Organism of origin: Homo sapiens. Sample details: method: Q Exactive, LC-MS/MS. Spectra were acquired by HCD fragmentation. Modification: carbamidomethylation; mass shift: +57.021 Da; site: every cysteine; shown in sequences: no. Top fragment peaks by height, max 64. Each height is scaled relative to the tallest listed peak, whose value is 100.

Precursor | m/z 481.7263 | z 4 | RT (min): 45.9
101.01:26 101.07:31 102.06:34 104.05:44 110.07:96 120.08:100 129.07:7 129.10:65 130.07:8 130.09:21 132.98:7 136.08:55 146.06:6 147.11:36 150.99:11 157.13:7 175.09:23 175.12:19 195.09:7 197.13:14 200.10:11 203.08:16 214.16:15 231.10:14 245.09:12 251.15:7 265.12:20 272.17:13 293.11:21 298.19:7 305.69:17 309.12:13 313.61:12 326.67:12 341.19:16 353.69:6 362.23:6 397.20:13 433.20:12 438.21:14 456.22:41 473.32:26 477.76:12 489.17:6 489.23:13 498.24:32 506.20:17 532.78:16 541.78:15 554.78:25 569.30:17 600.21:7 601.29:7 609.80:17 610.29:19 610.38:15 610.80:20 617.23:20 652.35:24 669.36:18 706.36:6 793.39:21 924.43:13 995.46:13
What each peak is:
ion	m/z
imm(Q)	101.07
imm(M)	104.05
imm(H)	110.07
y1-H2O	129.10
y1-NH3	130.09
y1	147.11
a2	175.09
internal-GH	195.09
internal-QA	200.10
b2	203.08
internal-HL	251.15
y3	341.19
y6²⁺	353.69
y7²⁺	397.20
y4-H2O	438.21
y4	456.22
b5	489.17
y9-H2O²⁺	489.23
y9²⁺	498.24
y10²⁺	554.78
y5	569.30
b6-NH3	600.21
y11-H2O²⁺	609.80
y11-NH3²⁺	610.29
y11-NH3²⁺+i	610.80
b6	617.23
y6	706.36
y7	793.39
y8	924.43
y9	995.46
Proposed sequence: MADGNQAQLAMSHLN[+0.9840]GHK (0.99)
Matched intensity: 52%
Bond coverage: 12 of 17
Species: Homo sapiens
Neutral mass: 1922.876 Da
Residues whose order the peaks leave open: M1-A2, D3-N5, A7-Q8, G16-H17